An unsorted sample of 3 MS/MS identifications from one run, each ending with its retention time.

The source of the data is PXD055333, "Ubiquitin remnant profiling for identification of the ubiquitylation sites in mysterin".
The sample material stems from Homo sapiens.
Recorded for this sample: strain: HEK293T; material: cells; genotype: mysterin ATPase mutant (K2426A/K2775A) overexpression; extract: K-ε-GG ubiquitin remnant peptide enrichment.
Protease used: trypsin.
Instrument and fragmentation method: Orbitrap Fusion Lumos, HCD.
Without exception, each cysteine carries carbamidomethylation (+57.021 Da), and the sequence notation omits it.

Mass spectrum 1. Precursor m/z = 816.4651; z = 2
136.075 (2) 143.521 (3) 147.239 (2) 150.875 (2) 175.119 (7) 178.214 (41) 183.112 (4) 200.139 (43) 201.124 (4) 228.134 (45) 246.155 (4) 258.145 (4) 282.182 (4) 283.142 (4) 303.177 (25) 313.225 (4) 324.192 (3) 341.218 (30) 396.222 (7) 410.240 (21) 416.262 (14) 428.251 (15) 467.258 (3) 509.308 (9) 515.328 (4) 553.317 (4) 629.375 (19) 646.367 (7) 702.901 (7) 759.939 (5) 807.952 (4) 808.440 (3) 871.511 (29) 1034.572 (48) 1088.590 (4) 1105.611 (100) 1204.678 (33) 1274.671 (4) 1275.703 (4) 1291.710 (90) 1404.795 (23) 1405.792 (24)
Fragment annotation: 1105.611 y(9)+, 1291.710 y(11)+, 1034.572 y(8)+, 228.134 b(2)+, 200.139 a(2)+, 1204.678 y(10)+, 341.218 b(3)+, 871.511 y(7)+, 303.177 y(3)+, 1405.792 y(12)+ 13C, 1404.795 y(12)+, 410.240 b(4)-H2O+, 629.375 y(6)+, 428.251 b(4)+, 416.262 y(4)+, 509.308 b(5)-H2O+, 702.901 y(12)++, 175.119 y(1)+, 1088.590 y(9)-NH3+, 515.328 y(5)+, 183.112 int. LS-H2O, 313.225 a(3)+, 807.952 parent-NH3++, 246.155 y(2)+, 201.124 int. LS, 258.145 int. SVA, 324.192 b(3)-NH3+, 136.075 imm. Y
Possible identities:
#1 NLLSVAYK[GG]NVIGAR, very high
Retention time: 76.5 min

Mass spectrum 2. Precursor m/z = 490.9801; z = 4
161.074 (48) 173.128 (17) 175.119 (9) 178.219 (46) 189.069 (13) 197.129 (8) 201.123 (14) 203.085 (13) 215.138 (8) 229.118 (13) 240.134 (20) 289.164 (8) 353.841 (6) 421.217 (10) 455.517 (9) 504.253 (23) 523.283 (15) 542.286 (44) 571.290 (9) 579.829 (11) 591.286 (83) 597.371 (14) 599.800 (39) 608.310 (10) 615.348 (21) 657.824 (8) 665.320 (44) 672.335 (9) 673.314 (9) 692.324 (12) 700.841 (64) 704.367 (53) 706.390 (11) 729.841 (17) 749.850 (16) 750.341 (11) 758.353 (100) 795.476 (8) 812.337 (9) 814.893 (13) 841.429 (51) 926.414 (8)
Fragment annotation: 758.353 y(12)++, 591.286 y(5)+, 700.841 y(11)++, 704.367 y(6)+, 841.429 y(7)+, 161.074 a(2)+, 542.286 y(8)++, 665.320 y(10)++, 599.800 y(9)++, 504.253 y(4)+, 173.128 int. SL-CO, 201.123 int. SL, 814.893 y(13)++, 229.118 int. LD, 203.085 int. AM, 189.069 b(2)+, 692.324 y(11)-NH3++, 421.217 y(7)++, 175.119 y(1)+, 289.164 y(2)+
Possible identities:
#1 GMGSLDAMDK[GG]HLSSQNR, very high
Retention time: 51.3 min

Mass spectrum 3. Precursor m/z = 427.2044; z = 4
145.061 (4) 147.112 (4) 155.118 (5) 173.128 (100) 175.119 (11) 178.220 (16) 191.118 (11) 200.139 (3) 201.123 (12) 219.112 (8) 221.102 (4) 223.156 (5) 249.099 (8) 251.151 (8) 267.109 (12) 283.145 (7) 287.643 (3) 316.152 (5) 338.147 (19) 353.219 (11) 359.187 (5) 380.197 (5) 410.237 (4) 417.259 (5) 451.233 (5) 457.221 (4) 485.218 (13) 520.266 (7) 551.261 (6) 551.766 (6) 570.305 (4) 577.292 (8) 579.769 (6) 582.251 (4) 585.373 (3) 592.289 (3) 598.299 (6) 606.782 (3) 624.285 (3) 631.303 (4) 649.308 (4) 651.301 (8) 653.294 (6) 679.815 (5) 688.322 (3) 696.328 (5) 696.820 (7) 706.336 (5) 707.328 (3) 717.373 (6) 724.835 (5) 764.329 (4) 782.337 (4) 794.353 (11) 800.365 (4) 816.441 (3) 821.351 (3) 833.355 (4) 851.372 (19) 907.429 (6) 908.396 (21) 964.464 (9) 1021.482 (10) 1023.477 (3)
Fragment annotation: 173.128 a(2)+, 908.396 y(6)+, 338.147 int. AEH, 485.218 int. FAEH, 201.123 b(2)+, 175.119 y(1)+, 1021.482 y(7)+, 577.292 y(3)+, 579.769 y(8)++, 706.336 y(4)+, 417.259 y(2)+, 679.815 y(10)++, 316.152 int. ISD, 451.233 int. AEHI, 380.197 int. EHI, 821.351 y(5)+, 688.322 y(4)-H2O+
Possible identities:
#1 TVFAEHISDECK[GG]R, very high
Retention time: 44.4 min